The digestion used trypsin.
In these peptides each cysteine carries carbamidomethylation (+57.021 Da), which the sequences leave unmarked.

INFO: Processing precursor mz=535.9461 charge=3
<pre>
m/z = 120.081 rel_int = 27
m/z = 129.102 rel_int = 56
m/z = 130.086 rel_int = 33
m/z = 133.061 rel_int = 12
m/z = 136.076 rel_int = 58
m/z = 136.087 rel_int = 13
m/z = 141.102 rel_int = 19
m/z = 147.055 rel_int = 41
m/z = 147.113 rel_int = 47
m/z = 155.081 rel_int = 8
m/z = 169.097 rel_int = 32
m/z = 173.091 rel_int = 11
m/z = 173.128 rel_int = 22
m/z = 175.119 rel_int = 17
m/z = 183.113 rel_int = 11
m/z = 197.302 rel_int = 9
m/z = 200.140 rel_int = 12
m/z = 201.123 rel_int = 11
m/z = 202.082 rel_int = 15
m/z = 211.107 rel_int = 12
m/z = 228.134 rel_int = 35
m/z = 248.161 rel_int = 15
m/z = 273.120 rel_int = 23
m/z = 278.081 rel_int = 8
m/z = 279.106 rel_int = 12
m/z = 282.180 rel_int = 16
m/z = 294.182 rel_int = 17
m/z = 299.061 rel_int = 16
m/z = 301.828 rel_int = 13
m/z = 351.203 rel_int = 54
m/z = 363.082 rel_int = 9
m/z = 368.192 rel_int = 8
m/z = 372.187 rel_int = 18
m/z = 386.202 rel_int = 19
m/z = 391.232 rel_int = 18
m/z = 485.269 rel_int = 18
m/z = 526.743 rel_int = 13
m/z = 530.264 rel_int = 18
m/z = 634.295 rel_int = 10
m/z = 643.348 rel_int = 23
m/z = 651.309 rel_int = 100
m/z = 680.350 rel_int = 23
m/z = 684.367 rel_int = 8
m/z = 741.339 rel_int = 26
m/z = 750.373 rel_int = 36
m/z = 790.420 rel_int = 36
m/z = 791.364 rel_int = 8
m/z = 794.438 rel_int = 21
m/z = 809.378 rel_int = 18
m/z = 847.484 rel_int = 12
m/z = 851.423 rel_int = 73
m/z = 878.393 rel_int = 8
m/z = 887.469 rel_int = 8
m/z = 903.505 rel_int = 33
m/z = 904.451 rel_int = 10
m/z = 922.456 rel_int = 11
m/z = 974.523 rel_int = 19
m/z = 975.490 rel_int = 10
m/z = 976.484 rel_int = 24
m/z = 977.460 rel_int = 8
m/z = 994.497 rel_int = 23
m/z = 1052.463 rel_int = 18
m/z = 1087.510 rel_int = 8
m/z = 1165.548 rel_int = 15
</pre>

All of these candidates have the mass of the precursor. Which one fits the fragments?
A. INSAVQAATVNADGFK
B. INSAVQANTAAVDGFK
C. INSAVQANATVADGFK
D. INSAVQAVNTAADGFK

A, INSAVQAATVNADGFK. How many b and y ions does each candidate match? 11 for A, 8 for B, 8 for C and 8 for D.

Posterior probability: 99%
Peak labels: 147.11: y1; 294.18: y2; 351.20: y3; 651.31: y6; 750.37: y7; 851.42: y8; 922.46: y9; 228.13: b2; 386.20: b4; 485.27: b5; 684.37: b7; 129.10: y1-H2O; 130.09: y1-NH3; 904.45: y9-H2O; 975.49: y10-H2O; 976.48: y10-NH3; 211.11: b2-NH3; 368.19: b4-H2O; 200.14: a2; 530.26: prec-NH3^3; 155.08: int. AT-H2O; 173.09: int. AT; 173.13: int. TV-CO; 183.11: int. TV-H2O; 201.12: int. TV; 202.08: int. NS; 273.12: int. NSA; 372.19: int. NSAV; 120.08: immonium F